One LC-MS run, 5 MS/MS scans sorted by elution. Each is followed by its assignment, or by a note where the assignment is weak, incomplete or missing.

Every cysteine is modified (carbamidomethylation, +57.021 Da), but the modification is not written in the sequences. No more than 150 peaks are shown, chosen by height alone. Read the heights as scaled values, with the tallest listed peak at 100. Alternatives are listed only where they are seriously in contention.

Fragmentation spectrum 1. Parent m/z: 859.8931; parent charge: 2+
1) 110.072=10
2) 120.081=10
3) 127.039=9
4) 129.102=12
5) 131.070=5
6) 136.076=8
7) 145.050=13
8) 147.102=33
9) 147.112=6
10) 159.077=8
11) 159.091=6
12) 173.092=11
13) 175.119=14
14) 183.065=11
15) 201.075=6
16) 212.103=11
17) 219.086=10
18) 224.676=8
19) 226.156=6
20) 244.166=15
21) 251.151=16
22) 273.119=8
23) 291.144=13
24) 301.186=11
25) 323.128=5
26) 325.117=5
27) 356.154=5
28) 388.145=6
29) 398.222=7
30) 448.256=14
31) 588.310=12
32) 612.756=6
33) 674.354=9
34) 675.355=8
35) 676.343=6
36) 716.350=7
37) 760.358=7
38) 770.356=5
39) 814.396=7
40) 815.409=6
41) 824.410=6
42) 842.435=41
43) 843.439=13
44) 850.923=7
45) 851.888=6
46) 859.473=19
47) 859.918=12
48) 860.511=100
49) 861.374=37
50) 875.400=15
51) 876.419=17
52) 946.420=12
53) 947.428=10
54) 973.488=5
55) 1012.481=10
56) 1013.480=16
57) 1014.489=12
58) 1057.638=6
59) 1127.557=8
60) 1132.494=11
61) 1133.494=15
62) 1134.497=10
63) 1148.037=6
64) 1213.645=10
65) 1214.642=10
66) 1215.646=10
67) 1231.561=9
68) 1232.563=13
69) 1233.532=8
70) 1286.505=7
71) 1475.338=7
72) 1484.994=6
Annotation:
175.119 → y1
588.310 → y6
760.358 → y8
946.420 → y10
1132.494 → y11
1231.561 → y12
388.145 → b5
159.091 → imm W
947.428 → y10 13C
1133.494 → y11 13C
1134.497 → y11 13C2
1232.563 → y12 13C
First choice: DSAGGVVWADGDSAGTPR as its M+1 isotope (fairly confident, 90%)
Formula: C71H108N22O28; Theoretical neutral mass: 1716.7703 Da; Measured neutral mass: 1717.772 Da (M+1 peak)

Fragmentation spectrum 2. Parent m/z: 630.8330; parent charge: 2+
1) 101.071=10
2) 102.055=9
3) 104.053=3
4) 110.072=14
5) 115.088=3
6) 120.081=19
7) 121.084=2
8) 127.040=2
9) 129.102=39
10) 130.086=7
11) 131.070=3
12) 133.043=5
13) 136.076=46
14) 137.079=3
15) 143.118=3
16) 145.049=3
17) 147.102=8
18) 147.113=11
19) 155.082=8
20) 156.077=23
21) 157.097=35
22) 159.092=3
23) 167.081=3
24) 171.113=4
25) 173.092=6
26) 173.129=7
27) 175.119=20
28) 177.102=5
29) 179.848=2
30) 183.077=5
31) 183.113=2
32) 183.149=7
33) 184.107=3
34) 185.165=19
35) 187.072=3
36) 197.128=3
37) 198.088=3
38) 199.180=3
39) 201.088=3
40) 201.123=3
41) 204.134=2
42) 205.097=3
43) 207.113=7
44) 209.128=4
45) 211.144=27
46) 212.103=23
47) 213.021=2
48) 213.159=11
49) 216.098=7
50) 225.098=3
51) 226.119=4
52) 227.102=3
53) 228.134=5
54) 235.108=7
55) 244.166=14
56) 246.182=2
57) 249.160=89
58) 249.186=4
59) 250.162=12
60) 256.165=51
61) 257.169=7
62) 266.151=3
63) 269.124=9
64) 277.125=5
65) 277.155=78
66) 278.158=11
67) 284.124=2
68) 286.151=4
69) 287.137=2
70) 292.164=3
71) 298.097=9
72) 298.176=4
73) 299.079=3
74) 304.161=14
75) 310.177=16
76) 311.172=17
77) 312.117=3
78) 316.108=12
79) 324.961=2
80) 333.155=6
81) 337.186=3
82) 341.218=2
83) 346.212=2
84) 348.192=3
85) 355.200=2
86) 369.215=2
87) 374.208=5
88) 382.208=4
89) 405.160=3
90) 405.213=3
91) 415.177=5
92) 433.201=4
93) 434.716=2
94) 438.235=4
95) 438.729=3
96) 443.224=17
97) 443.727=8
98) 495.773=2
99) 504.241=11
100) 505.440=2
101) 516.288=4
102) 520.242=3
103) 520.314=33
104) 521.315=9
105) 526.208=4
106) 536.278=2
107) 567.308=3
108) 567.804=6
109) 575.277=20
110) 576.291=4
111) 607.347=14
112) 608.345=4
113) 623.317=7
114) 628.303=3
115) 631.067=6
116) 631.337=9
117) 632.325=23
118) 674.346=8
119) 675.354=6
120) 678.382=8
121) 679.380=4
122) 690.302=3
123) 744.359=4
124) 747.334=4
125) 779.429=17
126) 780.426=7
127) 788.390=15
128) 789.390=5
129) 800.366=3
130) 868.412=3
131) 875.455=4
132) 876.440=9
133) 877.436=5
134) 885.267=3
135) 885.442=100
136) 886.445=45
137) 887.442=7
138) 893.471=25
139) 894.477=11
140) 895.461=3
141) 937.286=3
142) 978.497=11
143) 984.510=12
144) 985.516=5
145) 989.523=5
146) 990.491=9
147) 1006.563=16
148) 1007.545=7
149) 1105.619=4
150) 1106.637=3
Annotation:
175.119 → y1
304.161 → y2
433.201 → y3
504.241 → y4
575.277 → y5
674.346 → y6
788.390 → y7
885.442 → y8
443.224 → y8(2+)
984.510 → y9
277.155 → b2
286.151 → y2-H2O
287.137 → y2-NH3
868.412 → y8-NH3
434.716 → y8-NH3(2+)
249.160 → a2
311.172 → internal VPN
382.208 → internal PNVA
102.055 → imm E
136.076 → imm Y
137.079 → imm Y 13C
250.162 → a2 13C
278.158 → b2 13C
443.727 → y8(2+) 13C
675.354 → y6 13C
789.390 → y7 13C
886.445 → y8 13C
887.442 → y8 13C2
985.516 → y9 13C
First choice: LYVPNVAAEER (confident, 99%)
Formula: C56H89N15O18; Theoretical neutral mass: 1259.6510 Da; Measured neutral mass: 1259.651 Da

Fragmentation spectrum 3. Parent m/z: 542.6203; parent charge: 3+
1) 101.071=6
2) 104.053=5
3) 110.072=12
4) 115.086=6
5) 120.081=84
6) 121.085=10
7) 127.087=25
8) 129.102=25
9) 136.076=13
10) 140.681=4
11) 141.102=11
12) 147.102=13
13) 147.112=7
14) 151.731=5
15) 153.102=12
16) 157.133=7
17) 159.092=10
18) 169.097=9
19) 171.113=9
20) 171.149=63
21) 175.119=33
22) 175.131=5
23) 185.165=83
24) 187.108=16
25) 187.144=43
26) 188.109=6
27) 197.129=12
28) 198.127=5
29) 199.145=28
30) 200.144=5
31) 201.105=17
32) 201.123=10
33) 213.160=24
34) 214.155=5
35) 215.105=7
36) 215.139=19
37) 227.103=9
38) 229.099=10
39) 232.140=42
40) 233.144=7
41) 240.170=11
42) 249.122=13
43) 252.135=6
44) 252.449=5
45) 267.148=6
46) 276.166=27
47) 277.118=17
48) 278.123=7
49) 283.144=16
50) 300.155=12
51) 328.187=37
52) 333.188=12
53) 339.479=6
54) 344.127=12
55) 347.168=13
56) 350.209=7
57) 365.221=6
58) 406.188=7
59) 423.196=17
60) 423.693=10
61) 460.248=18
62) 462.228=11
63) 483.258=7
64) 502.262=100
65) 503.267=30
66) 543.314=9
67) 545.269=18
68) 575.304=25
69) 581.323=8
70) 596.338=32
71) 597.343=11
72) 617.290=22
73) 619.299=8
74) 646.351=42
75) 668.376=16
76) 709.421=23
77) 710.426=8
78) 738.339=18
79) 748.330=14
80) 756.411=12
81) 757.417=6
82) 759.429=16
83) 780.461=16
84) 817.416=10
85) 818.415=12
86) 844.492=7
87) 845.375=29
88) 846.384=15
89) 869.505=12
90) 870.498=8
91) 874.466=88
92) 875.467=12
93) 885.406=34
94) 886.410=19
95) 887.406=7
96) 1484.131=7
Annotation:
175.119 → y1
276.166 → y2
502.262 → y4
617.290 → y5
748.330 → y6
845.375 → y7
423.196 → y7(2+)
483.258 → b5
596.338 → b6
709.421 → b7
780.461 → b8
120.081 → b3-H2O(2+)
169.097 → b4-NH3(2+)
344.127 → internal PMD
104.053 → imm M
503.267 → y4 13C
597.343 → b6 13C
710.426 → b7 13C
846.384 → y7 13C
First choice: KAGPELLAPMDPETR as its M+1 isotope (confident, 99%)
Formula: C70H117N19O23S; Theoretical neutral mass: 1623.8290 Da; Measured neutral mass: 1624.839 Da (M+1 peak)

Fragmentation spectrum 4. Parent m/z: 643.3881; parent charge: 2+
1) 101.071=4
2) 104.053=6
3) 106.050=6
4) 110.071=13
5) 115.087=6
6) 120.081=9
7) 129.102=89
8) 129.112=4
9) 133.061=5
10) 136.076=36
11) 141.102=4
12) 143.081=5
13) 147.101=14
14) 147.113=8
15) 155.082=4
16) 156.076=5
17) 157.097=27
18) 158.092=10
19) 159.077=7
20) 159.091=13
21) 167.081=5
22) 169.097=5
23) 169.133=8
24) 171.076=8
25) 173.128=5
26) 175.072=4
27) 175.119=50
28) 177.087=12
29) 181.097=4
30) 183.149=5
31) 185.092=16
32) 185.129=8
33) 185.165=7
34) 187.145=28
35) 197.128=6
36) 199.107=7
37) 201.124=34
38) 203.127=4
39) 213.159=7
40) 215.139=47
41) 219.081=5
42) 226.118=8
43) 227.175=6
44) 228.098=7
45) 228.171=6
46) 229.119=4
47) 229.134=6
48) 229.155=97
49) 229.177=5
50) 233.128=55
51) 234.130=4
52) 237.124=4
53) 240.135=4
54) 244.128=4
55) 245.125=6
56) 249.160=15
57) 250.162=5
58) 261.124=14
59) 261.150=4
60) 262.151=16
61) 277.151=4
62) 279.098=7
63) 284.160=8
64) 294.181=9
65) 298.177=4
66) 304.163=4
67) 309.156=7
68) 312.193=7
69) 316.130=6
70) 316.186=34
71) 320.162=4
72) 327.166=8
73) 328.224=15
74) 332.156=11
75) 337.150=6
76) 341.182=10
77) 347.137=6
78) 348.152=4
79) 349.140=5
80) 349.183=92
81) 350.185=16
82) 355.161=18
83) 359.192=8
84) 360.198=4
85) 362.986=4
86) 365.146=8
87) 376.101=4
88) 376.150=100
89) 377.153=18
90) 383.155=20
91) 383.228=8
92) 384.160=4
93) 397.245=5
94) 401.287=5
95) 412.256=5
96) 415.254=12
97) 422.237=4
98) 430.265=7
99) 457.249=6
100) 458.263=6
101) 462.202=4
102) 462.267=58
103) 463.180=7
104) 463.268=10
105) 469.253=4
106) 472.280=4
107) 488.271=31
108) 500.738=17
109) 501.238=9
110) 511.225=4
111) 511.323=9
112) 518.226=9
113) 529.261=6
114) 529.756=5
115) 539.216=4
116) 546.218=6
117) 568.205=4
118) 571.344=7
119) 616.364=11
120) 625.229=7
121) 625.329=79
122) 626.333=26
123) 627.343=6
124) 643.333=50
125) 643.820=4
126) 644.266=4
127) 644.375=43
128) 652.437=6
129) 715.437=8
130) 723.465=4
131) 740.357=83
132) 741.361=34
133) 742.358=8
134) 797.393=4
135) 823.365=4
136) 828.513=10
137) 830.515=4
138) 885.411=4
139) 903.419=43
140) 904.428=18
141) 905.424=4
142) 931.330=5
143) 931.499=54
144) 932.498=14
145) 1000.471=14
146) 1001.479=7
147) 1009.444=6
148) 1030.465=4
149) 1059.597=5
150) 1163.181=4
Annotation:
106.050 → y1
177.087 → y2
488.271 → y5
616.364 → y6
715.437 → y7
828.513 → y8
157.097 → b2
244.128 → b3
458.263 → b5
571.344 → b6
159.077 → y2-H2O
226.118 → b3-H2O
327.166 → b4-H2O
129.102 → a2
430.265 → a5
First choice: VGSTLIVKPTIAS (leaning, 75%)
Measured neutral mass: 1284.762 Da

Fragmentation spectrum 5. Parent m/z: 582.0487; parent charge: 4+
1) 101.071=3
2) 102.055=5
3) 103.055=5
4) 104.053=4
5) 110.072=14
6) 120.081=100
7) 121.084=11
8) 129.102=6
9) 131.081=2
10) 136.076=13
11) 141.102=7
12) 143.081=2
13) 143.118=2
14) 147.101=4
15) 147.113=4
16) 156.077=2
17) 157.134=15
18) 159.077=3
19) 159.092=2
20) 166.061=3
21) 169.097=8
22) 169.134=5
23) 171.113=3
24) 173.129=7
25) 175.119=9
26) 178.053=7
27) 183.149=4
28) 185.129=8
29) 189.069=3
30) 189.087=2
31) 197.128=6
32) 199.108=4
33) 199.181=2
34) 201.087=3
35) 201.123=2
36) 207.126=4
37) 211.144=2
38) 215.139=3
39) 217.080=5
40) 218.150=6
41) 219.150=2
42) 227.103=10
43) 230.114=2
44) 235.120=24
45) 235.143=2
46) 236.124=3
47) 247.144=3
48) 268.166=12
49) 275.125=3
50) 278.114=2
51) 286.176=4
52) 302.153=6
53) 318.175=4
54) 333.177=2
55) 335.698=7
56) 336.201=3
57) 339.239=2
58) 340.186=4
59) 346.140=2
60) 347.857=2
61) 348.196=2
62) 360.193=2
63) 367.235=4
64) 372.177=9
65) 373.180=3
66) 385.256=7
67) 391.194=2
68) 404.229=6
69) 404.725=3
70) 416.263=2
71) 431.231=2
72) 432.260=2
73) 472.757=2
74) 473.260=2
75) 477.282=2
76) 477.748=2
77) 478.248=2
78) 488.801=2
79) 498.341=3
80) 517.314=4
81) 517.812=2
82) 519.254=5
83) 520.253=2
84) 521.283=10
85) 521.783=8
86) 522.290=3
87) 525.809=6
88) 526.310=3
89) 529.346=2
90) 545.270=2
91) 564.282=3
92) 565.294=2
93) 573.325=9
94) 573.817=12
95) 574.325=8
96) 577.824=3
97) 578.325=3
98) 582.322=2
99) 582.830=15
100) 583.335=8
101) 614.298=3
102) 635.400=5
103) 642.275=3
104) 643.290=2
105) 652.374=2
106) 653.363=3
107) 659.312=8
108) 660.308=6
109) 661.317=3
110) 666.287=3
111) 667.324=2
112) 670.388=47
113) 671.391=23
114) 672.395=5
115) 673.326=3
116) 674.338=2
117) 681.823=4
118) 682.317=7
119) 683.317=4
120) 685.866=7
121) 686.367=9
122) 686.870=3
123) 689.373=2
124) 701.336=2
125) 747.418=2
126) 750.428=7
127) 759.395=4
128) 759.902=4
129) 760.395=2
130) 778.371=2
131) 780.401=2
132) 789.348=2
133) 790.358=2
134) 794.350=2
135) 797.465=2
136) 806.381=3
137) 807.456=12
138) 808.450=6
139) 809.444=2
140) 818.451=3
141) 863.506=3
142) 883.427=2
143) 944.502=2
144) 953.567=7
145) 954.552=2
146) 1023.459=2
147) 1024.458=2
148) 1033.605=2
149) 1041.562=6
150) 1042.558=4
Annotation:
175.119 → y1
670.388 → y6
335.698 → y6(2+)
807.456 → y7
404.229 → y7(2+)
944.502 → y8
472.757 → y8(2+)
1041.562 → y9
521.283 → y9(2+)
347.857 → y9(3+)
577.824 → y10(2+)
685.866 → y12(2+)
759.395 → y13(2+)
169.097 → b2
268.166 → b3
431.231 → b4
545.270 → b5
659.312 → b6
806.381 → b7
652.374 → y6-H2O
653.363 → y6-NH3
789.348 → b7-NH3
1023.459 → b9-NH3
141.102 → a2
169.134 → internal PV-CO
183.149 → internal LP-CO
189.087 → internal ST
197.128 → internal PV
211.144 → internal LP
215.139 → internal TL
217.080 → internal SE
235.120 → internal PH
275.125 → internal HH
278.114 → internal YN
340.186 → internal ELP
360.193 → internal PVY
372.177 → internal PHH
102.055 → imm E
110.072 → imm H
120.081 → imm F
136.076 → imm Y
121.084 → imm F 13C
236.124 → internal PH 13C
336.201 → y6(2+) 13C
373.180 → internal PHH 13C
473.260 → y8(2+) 13C
521.783 → y9(2+) 13C
522.290 → y9(2+) 13C2
578.325 → y10(2+) 13C
671.391 → y6 13C
672.395 → y6 13C2
686.367 → y12(2+) 13C
686.870 → y12(2+) 13C2
759.902 → y13(2+) 13C
790.358 → b7-NH3 13C
1024.458 → b9-NH3 13C
1042.558 → y9 13C
First choice: APVYNNFFSELPHHPPSTLR as its M+2 isotope (confident, 99%)
Formula: C108H155N29O29; Theoretical neutral mass: 2322.1546 Da; Measured neutral mass: 2324.166 Da (M+2 peak)

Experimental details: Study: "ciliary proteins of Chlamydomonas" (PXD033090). This one is from Chlamydomonas reinhardtii. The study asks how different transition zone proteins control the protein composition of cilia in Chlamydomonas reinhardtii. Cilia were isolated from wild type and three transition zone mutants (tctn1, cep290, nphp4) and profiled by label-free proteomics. Conditions of this sample: strain: 21gr (CC-1690, mt+); genotype: wild type; material: cilia. Digestion enzyme: trypsin. Precursors were fragmented using HCD; instrument: Q Exactive HF.